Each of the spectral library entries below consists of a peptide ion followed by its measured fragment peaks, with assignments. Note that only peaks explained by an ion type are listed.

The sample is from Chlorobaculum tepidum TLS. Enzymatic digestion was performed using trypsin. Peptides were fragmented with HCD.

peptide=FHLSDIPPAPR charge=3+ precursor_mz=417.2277
440.26 (10000) y4
285.13 (4526) b2
600.28 (2651) b5
537.31 (2228) y5
255.14 (1918) y2-NH3
269.16 (1620) y5++
398.22 (1501) b3
343.21 (1079) y3
453.21 (854) internal HLSD
272.17 (823) y2
257.14 (693) a2
713.36 (685) b6
220.63 (577) y4++
582.27 (559) b5-H2O
251.15 (475) internal HL
685.37 (472) a6
572.28 (326) a5
520.29 (268) y5-NH3
316.15 (251) internal LSD
266.15 (239) internal PPA
212.12 (230) y4-NH3++
326.18 (230) y3-NH3
423.23 (204) y4-NH3
Confidence in the match: 0.99

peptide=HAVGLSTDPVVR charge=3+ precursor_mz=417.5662
470.31 (10000) y4
365.19 (3403) b4
209.10 (2725) b2
373.26 (2191) y3
235.66 (2113) y4++
478.28 (1919) b5
274.19 (1370) y2
197.13 (1180) internal PV
450.28 (1174) a5
290.16 (1173) b3-H2O
181.11 (1143) a2
308.17 (904) b3
547.30 (887) b6-H2O
585.34 (751) y5
257.16 (737) y2-NH3
453.28 (717) y4-NH3
201.12 (511) internal LS
217.08 (449) internal TD
284.16 (440) internal LST-H2O
565.31 (379) b6
302.17 (284) internal LST
296.20 (282) internal PVV
686.38 (269) y6
Confidence in the match: 0.99

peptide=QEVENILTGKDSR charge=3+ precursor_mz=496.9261
663.34 (10000) y6
262.15 (9131) y2
776.43 (6016) y7
582.25 (4956) b5-H2O
562.29 (4490) y5
240.10 (4265) b2-H2O
201.12 (2717) internal EV-CO
695.33 (2522) b6-H2O
200.14 (2299) internal NI-CO
244.09 (1702) internal EN
566.80 (1672) y10++
229.12 (1659) internal EV
377.18 (1586) y3
258.11 (1544) b2
241.08 (1461) b2-NH3
343.16 (1443) internal VEN
388.72 (1357) y7++
332.17 (1355) y6++
557.80 (1343) y10-H2O++
339.17 (1310) b3-H2O
502.28 (1235) y9++
889.50 (1173) y8
357.18 (1132) b3
228.13 (1125) internal NI
Confidence in the match: 0.99